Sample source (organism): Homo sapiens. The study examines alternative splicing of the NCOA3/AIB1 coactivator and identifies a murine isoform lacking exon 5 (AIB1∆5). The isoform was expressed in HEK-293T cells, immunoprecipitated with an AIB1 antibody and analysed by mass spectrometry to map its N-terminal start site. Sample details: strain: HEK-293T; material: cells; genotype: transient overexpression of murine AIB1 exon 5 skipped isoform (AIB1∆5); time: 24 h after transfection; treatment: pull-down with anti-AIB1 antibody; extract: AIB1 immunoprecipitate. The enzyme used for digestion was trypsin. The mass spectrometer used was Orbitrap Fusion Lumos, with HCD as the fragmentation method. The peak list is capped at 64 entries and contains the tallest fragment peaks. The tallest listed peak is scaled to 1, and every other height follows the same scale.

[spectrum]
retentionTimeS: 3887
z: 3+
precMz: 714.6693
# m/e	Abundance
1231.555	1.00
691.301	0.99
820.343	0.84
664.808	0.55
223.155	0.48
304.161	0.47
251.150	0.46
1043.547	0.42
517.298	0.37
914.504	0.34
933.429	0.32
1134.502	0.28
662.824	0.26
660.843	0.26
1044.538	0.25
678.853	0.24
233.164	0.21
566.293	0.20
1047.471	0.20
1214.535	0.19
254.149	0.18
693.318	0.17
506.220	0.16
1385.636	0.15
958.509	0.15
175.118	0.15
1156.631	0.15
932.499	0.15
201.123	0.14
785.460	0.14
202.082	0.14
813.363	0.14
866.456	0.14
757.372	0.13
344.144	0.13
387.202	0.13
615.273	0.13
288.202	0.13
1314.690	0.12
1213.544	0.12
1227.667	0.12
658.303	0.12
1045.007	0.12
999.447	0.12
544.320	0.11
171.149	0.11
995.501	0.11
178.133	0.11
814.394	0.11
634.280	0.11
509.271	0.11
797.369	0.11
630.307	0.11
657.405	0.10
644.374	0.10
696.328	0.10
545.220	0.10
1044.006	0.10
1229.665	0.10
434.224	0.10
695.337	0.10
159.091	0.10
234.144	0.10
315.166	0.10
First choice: NSLDDLVGPPSNLEGQSDER (prob. 99%)
Modifications: none
Molecular formula: C87H140N26O37
Explained intensity: 52%
Bonds covered: 16 of 19
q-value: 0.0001
Protein: Nuclear receptor coactivator 3 (NCOA3, Q9Y6Q9)
Residues: 1032-1051
Organism: Homo sapiens
Residues the ladder does not order: N1-S2, S17-D18
Identified fragments:
y1	175.12
internal-SL	201.12
b2	202.08
internal-VGP	254.15
y2	304.16
b3	315.17
internal-LDD	344.14
y4	506.22
internal-PPSNL	509.27
b5	545.22
a6	630.31
y5	634.28
b6	658.30
y12^2+	664.81
y6	691.30
y13^2+	693.32
b7	757.37
b8-NH3	797.37
b8	814.39
y7	820.34
y8	933.43
y9	1047.47
y10	1134.50
y11-H2O	1213.54
y11-NH3	1214.54
y11	1231.56
y13	1385.64